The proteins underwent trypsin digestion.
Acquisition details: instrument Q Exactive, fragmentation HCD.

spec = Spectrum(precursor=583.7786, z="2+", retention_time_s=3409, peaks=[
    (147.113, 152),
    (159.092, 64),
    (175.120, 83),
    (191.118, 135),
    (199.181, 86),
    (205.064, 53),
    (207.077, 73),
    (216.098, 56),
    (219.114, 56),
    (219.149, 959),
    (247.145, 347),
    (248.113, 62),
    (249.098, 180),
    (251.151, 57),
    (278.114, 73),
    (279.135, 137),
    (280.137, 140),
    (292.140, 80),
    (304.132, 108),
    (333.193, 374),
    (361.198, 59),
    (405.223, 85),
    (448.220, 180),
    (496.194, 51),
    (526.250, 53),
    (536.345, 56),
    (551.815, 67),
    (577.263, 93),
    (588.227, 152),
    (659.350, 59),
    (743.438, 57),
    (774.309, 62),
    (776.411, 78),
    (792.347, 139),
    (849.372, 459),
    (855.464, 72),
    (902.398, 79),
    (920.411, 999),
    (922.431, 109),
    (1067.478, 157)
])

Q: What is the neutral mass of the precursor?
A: Take the m/z, subtract 1.00728, multiply what remains by 2, and you get 1165.543 Da.

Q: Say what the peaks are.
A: 147.113 [y_1], 333.193 [y_2], 448.220 [y_3], 577.263 [y_4], 792.347 [y_6], 849.372 [y_7], 920.411 [y_8], 1067.478 [y_9], 247.145 [b_2], 902.398 [y_8-H2O], 219.149 [a_2], 191.118 [internal FA-CO], 216.098 [internal SQ], 219.114 [internal FA], 159.092 [imm. W]

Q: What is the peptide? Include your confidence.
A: VFAGSQEDWK
Estimated probability: 0.99

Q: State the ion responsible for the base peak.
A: m/z 920.411 corresponds to y_8, i.e. the last 8 residues (AGSQEDWK), charge 1+.